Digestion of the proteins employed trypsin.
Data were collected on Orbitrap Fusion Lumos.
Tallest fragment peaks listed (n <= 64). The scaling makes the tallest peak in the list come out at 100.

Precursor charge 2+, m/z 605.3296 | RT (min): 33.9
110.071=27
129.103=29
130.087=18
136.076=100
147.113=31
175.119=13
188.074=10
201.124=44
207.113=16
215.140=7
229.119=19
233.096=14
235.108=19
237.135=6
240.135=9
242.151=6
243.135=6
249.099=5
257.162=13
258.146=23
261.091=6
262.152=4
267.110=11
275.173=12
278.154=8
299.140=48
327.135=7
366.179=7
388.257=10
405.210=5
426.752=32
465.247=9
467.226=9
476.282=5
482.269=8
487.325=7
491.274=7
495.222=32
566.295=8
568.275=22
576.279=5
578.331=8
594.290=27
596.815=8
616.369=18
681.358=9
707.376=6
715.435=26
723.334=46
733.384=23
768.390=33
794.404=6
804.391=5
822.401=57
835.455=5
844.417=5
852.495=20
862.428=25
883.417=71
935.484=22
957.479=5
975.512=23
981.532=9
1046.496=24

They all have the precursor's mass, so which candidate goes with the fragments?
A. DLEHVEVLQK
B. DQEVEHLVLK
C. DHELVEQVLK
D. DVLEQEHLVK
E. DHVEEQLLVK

DLEHVEVLQK, labeled A. Ion matches (b and y): 16 for A, 1 for B, 7 for C, 1 for D and 1 for E.

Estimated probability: 0.99
Identified fragments: 147.113: y1 | 275.173: y2 | 388.257: y3 | 487.325: y4 | 616.369: y5 | 715.435: y6 | 852.495: y7 | 426.752: y7++ | 981.532: y8 | 491.274: y8++ | 229.119: b2 | 495.222: b4 | 594.290: b5 | 723.334: b6 | 822.401: b7 | 935.484: b8 | 129.103: y1-H2O | 130.087: y1-NH3 | 257.162: y2-H2O | 258.146: y2-NH3 | 482.269: y8-H2O++ | 576.279: b5-H2O | 804.391: b7-H2O | 201.124: a2 | 467.226: a4 | 566.295: a5 | 794.404: a7 | 596.815: p-NH3++ | 215.140: LE-CO internal | 237.135: HV internal | 242.151: LQ internal | 243.135: LE internal | 249.099: EH-H2O internal | 267.110: EH internal | 366.179: EHV internal | 465.247: HVEV internal | 110.071: Imm-H